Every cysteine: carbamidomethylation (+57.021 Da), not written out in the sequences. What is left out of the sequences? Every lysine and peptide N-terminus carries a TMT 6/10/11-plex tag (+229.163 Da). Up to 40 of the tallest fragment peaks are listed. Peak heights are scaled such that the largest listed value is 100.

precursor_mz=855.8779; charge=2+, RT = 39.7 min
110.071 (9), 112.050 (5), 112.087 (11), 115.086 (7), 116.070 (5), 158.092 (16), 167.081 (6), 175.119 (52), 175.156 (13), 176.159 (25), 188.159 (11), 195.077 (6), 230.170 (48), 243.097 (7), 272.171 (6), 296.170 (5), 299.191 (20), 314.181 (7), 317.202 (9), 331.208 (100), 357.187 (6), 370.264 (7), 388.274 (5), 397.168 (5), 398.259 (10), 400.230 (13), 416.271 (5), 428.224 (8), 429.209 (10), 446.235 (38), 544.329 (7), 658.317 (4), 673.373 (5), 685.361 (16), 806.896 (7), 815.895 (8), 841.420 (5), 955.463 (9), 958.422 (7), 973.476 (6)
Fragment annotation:
y1 +R: 175.119
y3 +GV: 331.208
y4 +D: 446.235
y6 +PD: 658.317
y9 +GEN: 958.422
b1 +S(ph): 397.168
y1-NH3: 158.092
y3-NH3: 314.181
y4-H2O: 428.224
y4-NH3: 429.209
b2-H3PO4: 398.259
b6-H3PO4: 841.420
b7-H3PO4: 955.463
precursor-H3PO4++: 806.896
immonium R-NH3: 112.087
intact tag: 230.170
Putative peptide: S(ph)VQEGENPDDGVR
Certainty: 99%
Next best: none close
Precursor error: -2.8 ppm | Intensity explained: 61% | Bond coverage: 6 of 12 | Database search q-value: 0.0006 | Source protein: RNA-binding protein 34 (RBM34, P42696) | Protein positions: 14-26 | Species: Homo sapiens | Stretches of unproven order: V2-E4, G5-N7, P8-D9, G11-V12

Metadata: Biological source: Homo sapiens. Experimental condition: strain: KKU-100; material: biliary tract cancer cells; extract: IMAC phosphopeptide enrichment. The digesting enzyme was trypsin. MS/MS acquired on Q Exactive.